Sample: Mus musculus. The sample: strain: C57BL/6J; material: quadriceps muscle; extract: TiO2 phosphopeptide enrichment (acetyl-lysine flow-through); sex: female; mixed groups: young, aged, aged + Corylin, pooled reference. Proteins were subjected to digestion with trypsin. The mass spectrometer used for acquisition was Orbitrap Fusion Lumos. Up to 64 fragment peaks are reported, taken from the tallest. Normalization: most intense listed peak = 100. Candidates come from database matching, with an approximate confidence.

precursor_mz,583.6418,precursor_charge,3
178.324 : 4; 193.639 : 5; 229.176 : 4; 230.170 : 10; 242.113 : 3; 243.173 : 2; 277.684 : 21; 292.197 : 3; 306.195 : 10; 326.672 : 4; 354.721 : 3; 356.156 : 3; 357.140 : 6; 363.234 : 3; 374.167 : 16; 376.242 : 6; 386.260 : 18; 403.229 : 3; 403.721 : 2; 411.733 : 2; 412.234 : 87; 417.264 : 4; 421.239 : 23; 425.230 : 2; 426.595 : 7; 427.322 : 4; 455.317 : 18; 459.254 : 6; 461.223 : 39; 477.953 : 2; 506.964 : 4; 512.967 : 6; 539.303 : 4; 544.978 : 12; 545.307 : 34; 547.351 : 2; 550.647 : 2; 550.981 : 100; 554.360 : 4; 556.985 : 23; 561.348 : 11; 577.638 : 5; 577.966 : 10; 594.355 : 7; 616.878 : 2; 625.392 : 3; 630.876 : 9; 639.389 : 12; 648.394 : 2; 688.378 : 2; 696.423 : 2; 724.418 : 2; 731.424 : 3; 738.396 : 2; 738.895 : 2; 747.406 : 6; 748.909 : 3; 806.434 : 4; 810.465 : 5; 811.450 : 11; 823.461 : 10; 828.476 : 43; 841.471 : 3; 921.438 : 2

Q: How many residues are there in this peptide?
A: 12 residues long.

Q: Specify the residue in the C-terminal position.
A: Asparagine, N.

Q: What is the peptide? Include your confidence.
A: [TMT6plex]-RVS[Phospho]GPDPK[TMT6plex]PGSN
Conf.: 99%
Also possible: none close

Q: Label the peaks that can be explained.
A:
ion	m/z
b1^2	193.639
cleaved tag	230.170
int. PGS	242.113
b2^2	243.173
b3-H3PO4^2	277.684
b4-H3PO4^2	306.195
b3^2	326.672
b5-H3PO4^2	354.721
y4-H2O	356.156
y4-NH3	357.140
y4	374.167
b6-H3PO4^2	412.234
int. PK[TMT6plex]-CO	427.322
int. PK[TMT6plex]	455.317
b6^2	461.223
parent-H3PO4^3	550.981
b3-H3PO4	554.360
parent-H2O^3	577.638
parent-NH3^3	577.966
b8-H3PO4^2	639.389
b8^2	688.378
int. PK[TMT6plex]PGS	696.423
y5	731.424
y6-H2O	810.465
y6-NH3	811.450
b6-H3PO4	823.461
y6	828.476
b6	921.438

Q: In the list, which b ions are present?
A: b1, b2, b3, b6 and b8.